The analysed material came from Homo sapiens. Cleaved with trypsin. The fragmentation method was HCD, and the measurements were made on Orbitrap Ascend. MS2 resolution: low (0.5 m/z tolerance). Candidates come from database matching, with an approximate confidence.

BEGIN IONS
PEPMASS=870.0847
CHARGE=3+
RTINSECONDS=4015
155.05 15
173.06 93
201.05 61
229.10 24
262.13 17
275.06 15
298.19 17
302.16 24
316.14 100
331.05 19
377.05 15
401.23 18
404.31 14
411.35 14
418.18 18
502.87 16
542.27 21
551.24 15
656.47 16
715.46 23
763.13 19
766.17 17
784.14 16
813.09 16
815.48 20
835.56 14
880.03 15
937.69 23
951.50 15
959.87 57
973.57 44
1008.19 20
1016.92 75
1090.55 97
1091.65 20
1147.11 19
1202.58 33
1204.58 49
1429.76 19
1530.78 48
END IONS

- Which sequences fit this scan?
    SLDLFNC(+57.02)EVTNLNDYR(+10.01)ENVFK(+8.01) | 99%

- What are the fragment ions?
  155.05	y1
173.06	a2
201.05	b2
298.19	b3-H2O
302.16	y2
316.14	b3
401.23	y3
715.46	y11++
766.17	y12++
815.48	y13++
880.03	y14++
959.87	y15++
973.57	y7
1008.19	y16-H2O++
1016.92	y16++
1090.55	y17++
1147.11	y18++
1202.58	y9
1204.58	y19++
1429.76	y11
1530.78	y12

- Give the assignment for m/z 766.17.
  m/z: 766.17 | Ion: y12++ | Description: the last 12 residues (TNLNDYRENVFK), charge 2+

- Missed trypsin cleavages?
  There are none.